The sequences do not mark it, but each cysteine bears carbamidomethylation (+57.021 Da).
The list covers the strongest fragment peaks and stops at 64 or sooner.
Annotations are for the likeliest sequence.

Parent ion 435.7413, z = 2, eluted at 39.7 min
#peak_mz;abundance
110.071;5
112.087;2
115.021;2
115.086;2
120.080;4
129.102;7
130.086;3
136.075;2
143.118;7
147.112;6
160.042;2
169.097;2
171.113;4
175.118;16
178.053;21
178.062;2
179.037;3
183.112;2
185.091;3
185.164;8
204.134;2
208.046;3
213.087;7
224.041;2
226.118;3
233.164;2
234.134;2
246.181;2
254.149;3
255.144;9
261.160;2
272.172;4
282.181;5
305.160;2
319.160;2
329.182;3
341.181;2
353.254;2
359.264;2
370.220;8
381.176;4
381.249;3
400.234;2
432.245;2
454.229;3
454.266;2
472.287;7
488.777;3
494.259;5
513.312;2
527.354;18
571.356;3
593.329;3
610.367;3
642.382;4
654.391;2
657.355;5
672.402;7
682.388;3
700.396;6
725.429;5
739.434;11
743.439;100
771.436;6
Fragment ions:
y1 +K 147.112
y2 +V 246.181
y3 +L 359.264
y5 +PA 527.354
y6 +D 642.382
y7 +P 739.434
y7++ 370.220
y1-H2O 129.102
y1-NH3 130.086
Matches: {"MPDPALVK": 0.90}
Calculated monoisotopic mass: 869.4681 Da; Neutral mass: 869.468 Da; Order not shown by the fragments: P4-A5

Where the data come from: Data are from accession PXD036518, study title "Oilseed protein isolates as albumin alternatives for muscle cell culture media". Recorded for this sample: organism: Brassica napus; material: rapeseed protein isolate; extract: alkaline extraction, acid precipitation, soluble at pH 7.2, ultrafiltration 3 kDa. The digestion used trypsin. MS/MS on Orbitrap Exploris 480, fragmentation by HCD.